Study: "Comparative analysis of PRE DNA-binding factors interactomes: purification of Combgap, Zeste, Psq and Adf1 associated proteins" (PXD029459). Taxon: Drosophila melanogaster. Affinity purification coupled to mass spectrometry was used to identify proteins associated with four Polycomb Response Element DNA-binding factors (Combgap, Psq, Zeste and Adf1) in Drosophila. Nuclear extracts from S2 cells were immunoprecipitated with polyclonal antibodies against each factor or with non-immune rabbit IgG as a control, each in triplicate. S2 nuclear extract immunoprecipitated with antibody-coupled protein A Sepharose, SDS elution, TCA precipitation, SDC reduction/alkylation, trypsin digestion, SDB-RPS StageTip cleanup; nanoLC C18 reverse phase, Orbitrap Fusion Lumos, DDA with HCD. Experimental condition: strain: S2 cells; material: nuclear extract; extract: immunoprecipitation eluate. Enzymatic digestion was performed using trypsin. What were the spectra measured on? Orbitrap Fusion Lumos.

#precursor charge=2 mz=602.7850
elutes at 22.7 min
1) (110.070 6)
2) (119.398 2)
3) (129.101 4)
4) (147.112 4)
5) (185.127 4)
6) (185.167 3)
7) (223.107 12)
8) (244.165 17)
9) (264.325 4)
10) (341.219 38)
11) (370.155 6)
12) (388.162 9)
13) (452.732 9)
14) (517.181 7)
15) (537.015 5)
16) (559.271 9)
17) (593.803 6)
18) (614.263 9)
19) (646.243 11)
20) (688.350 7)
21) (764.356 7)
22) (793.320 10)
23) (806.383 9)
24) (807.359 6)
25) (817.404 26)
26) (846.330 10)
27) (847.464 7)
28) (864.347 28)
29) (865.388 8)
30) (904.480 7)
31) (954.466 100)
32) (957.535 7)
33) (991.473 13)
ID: SYHEEFAPPK
Probability: 99%
Other possibilities: -
Elemental formula: C56H77N13O17
Calculated monoisotopic mass: 1203.5560 Da
Error: -0.5 ppm
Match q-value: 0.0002
Protein's organism: Drosophila melanogaster
Measured neutral mass: 1203.555 Da
Peaks accounted for: 110.070 (imm(H)) | 129.101 (y1-H2O) | 147.112 (y1) | 223.107 (a2) | 244.165 (y2) | 341.219 (y3) | 370.155 (b3-H2O) | 388.162 (b3) | 559.271 (y9 2+) | 646.243 (b5) | 793.320 (b6) | 817.404 (y7) | 846.330 (b7-H2O) | 864.347 (b7) | 954.466 (y8)